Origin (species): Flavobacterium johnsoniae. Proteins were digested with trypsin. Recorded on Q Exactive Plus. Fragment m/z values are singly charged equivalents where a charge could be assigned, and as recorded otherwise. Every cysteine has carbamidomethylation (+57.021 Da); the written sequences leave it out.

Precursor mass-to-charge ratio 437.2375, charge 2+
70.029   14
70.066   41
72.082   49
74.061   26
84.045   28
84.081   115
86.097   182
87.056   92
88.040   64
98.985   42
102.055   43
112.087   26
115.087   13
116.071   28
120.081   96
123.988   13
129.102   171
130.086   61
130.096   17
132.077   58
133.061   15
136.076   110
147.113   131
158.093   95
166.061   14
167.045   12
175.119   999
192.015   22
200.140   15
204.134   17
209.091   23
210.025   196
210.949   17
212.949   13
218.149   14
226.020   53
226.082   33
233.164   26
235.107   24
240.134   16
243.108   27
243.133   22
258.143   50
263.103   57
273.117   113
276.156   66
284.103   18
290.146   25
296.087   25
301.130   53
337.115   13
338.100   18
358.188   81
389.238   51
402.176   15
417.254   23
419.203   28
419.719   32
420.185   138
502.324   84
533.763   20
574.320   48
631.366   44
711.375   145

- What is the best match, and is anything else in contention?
  NQEIIEK
Posterior probability: 99%

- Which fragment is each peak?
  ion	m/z
y1	147.113
y2	276.156
y3	389.238
y4	502.324
y5	631.366
b2	243.108
y1-H2O	129.102
y1-NH3	130.086
y2-H2O	258.143
b2-NH3	226.082
a1	87.056
imm. E-H2O	84.045
imm. K-NH3	84.081
imm. L/I	86.097
imm. E	102.055

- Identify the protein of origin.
  Thioredoxin-related protein (SAMN05444388_108105, A0A1M5RE31), residues 62 to 68.

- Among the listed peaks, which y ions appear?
  y1, y2, y3, y4 and y5.

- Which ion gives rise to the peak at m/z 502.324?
  Ion y4 is the peak at m/z 502.324: the last 4 residues (IIEK), charge 1+.